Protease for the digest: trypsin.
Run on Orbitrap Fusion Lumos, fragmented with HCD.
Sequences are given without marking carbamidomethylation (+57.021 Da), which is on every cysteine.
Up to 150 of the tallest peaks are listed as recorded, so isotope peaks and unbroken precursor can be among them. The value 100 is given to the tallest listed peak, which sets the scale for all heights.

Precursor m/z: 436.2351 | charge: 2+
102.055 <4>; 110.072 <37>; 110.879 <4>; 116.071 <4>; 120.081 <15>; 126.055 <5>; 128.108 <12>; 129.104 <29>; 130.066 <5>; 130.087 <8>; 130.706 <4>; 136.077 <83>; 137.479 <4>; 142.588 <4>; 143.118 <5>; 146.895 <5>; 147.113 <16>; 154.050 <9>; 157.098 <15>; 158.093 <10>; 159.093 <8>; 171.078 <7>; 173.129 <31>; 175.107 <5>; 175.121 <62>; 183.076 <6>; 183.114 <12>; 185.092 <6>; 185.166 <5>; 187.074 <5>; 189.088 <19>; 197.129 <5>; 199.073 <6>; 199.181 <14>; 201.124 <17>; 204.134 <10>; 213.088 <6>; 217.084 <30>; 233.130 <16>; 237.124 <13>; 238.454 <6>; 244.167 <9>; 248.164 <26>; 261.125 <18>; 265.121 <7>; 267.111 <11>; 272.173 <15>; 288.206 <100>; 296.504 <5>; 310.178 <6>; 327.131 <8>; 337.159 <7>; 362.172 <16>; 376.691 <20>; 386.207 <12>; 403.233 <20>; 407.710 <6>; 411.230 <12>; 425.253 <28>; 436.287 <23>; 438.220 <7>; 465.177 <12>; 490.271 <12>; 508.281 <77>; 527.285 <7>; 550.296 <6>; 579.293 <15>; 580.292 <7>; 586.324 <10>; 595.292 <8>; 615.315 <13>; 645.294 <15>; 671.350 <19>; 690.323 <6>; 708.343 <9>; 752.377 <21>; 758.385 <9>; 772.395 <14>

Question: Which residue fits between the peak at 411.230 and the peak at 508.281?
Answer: Subtraction gives 97.051, which matches the residue mass of proline (P) (97.053).

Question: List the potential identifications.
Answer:
1. VTYPYTK (confidence 99%)

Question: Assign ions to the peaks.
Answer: 136.08 -> immonium Y; 508.28 -> y4; 173.13 -> a2; 129.10 -> y1-H2O; 248.16 -> y2; 671.35 -> y5; 201.12 -> b2; 147.11 -> y1; 362.17 -> internal TYP; 772.40 -> y6; 490.27 -> y4-H2O; 411.23 -> y3; 183.11 -> b2-H2O; 130.09 -> y1-NH3

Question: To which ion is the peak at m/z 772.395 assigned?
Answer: m/z 772.395 represents y6, namely the last 6 residues (TYPYTK), charge 1+.

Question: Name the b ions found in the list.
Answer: b2.

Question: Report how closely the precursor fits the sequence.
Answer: Calc. m/z 436.2316, error +7.9 ppm.

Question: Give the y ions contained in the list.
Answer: y1, y2, y3, y4, y5 and y6.